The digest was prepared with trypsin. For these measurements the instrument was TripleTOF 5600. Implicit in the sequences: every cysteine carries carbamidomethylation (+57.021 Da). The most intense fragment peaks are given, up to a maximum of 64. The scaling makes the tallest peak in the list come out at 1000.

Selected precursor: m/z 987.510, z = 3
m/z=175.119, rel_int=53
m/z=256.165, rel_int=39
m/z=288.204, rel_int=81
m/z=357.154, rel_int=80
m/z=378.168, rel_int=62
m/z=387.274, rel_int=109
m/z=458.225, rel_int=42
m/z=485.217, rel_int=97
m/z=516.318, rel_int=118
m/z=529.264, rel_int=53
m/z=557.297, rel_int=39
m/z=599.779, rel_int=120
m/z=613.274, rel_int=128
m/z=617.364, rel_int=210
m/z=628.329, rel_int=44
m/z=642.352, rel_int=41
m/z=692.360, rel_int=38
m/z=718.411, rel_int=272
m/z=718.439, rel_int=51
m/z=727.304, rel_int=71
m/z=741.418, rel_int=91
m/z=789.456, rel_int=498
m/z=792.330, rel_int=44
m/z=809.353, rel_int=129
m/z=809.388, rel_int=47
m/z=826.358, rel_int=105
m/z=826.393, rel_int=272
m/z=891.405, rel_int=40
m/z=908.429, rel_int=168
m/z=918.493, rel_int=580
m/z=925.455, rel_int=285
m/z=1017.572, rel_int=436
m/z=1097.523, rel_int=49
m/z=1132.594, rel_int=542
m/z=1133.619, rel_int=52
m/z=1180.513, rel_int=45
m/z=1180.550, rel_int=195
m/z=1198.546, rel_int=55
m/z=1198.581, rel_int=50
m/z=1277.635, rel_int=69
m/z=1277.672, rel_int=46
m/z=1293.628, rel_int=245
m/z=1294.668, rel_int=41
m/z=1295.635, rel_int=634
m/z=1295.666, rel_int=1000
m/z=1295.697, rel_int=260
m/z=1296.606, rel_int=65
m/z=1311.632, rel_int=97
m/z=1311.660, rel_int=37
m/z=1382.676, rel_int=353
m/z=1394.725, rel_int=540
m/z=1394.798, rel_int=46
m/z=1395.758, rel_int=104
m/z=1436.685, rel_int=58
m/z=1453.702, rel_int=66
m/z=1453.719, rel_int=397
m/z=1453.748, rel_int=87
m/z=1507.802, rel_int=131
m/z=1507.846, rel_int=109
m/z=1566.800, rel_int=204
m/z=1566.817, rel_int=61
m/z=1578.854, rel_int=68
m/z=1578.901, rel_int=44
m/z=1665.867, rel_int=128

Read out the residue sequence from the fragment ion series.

At charge 3+, a precursor m/z of 987.510 gives a neutral mass of 2959.508 Da.

The y-ion series, read from the C-terminus, with a start of 19.018 (water plus a proton):
y1 175.119: +156.101 = R
y2 288.204: +113.085 = L/I
y3 387.274: +99.070 = V
y4 516.318: +129.044 = E
y5 617.364: +101.046 = T
y6 718.411: +101.047 = T
y7 789.456: +71.045 = A
y8 918.493: +129.037 = E
y9 1017.572: +99.079 = V
y10 1132.594: +115.022 = D
y12 1394.725: +262.131 = maybe V + Y; order not shown
y13 1507.802: +113.077 = L/I
y14 1578.854: +71.052 = A
Subtracting the last y ion from MH+: 1381.66 = an open gap

b series, read from the N-terminus, beginning at a proton (1.007):
b 357.154: +356.147 = an open gap
b 485.217: +128.063 = Q
b 613.274: +128.057 = Q
b 727.304: +114.030 = N
b 925.455: +198.151 = maybe V + V
b 1097.523: +172.068 = maybe A + T, or D + G; order not shown
b 1382.676: +285.153 = maybe E + R, or V + W; order not shown
b 1453.702: +71.026 = A
b 1566.800: +113.098 = L/I
b 1665.867: +99.067 = V

Joining the ladders at b 1665.867 and y 1132.594: 163.06 = Y

These steps get as far as {356.147}QQN{198.151}{172.068}{285.153}ALVYDVEATTEVLR, leaving the gaps open. L is written for L/I.

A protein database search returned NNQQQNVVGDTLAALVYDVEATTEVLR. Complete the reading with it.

356.147 = NNQ (calculated 356.144)
198.151 = VV (calculated 198.137)
172.068 = GD (calculated 172.048)
285.153 = TLA (calculated 285.169)
Its calculated mass is 2959.489 Da, and the precursor gives 2959.508.

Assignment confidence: very high
Peaks accounted for: {"175.119": "y1", "256.165": "int(VVG)", "288.204": "y2", "357.154": "b3", "378.168": "int(VYD)", "387.274": "y3", "485.217": "b4", "516.318": "y4", "613.274": "b5", "617.364": "y5", "718.411": "y6", "727.304": "b6", "789.456": "y7", "809.353": "b7-NH3", "826.393": "b7", "908.429": "b8-NH3", "918.493": "y8", "925.455": "b8", "1017.572": "y9", "1097.523": "b10", "1132.594": "y10", "1180.550": "b11-H2O", "1198.546": "b11", "1277.635": "y11-H2O", "1293.628": "b12-H2O", "1295.635": "y11", "1311.632": "b12", "1382.676": "b13", "1394.725": "y12", "1436.685": "b14-NH3", "1453.702": "b14", "1507.802": "y13", "1566.800": "b15", "1578.854": "y14", "1665.867": "b16"}